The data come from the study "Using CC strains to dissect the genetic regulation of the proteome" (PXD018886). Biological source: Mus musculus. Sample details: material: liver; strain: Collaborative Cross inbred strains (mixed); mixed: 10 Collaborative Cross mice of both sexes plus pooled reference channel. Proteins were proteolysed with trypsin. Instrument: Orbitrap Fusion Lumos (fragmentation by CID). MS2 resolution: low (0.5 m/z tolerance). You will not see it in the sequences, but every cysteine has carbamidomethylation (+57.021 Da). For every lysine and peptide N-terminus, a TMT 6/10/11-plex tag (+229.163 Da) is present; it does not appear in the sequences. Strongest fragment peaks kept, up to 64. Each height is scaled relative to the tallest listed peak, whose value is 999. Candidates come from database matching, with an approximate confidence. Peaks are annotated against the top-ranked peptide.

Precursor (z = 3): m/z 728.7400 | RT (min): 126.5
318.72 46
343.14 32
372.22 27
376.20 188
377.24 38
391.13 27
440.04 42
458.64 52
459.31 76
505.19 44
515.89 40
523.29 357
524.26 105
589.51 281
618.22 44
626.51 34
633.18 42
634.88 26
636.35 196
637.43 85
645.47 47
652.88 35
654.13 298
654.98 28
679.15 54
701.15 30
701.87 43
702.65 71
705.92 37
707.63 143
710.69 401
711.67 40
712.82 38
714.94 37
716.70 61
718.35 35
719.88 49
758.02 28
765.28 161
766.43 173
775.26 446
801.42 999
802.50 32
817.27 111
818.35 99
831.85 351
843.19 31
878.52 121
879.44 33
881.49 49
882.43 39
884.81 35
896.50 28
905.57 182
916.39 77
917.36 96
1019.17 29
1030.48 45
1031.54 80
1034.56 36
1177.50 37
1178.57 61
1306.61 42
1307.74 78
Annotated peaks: 376.20 y1, 523.29 y2, 636.35 y3, 765.28 y4, 878.52 y5, 634.88 y8++, 343.14 b1, 718.35 b4, 817.27 b5, 916.39 b6, 1030.48 b7, 515.89 b7++, 1177.50 b8, 589.51 b8++, 1306.61 b9, 654.13 b9++, 710.69 b10++, 775.26 b11++, 831.85 b12++, 505.19 y2-H2O, 377.24 y1 13C, 524.26 y2 13C, 637.43 y3 13C, 879.44 y5 13C
Putative IDs:
1) LPYDVVNFEIELM[+15.9949]K (high, 99%)
Modifications: oxidation on M13; Molecular formula: C96[13C]8H164N18[15N]2O28S; Precursor error: +1.3 ppm; Bond coverage: 11 of 13; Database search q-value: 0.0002; From protein: Dihydropyrimidine dehydrogenase [NADP(+)] (Dpyd, Q8CHR6); Position in protein: 236-249; Species: Mus musculus; Precursor neutral mass: 2183.198 Da